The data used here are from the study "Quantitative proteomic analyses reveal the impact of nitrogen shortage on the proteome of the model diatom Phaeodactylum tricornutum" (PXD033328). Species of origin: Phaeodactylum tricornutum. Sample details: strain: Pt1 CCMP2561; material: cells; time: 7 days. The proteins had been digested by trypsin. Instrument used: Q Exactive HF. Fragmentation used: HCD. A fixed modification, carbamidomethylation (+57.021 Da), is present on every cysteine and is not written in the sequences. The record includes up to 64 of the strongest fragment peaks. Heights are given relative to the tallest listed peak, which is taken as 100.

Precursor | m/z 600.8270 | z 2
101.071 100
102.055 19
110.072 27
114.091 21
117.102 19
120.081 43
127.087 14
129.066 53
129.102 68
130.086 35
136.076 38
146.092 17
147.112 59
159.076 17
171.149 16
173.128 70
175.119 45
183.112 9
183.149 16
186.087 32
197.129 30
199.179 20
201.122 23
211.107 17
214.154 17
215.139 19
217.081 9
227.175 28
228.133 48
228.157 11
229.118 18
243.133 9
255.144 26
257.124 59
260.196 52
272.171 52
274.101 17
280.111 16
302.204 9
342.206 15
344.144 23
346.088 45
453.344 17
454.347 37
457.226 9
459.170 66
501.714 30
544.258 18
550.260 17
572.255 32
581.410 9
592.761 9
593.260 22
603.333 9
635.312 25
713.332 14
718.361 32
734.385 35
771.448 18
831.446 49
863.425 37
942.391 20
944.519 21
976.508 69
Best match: AGQIIDDDILK
Chance of being right: 0.99
Modifications: none
Monoisotopic mass: 1199.6398 Da
Matched intensity: 36%
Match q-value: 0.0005
Protein: Metacaspase (PHATRDRAFT_48151, B7G659)
Protein positions: 283-293
Protein's organism: Phaeodactylum tricornutum
Order taken from the database: A1-G2, D7-I9
Assigned peaks: 101.071 is a2+; 129.102 is y1-H2O+; 459.170 is internal-IDDD; 257.124 is b3+; 147.112 is y1+; 129.066 is b2+; 260.196 is y2+; 831.446 is y7+; 346.088 is internal-DDD; 130.086 is y1-NH3+; 718.361 is y6+; 344.144 is internal-IDD; 944.519 is y8+; 603.333 is y5+; 457.226 is internal-IIDD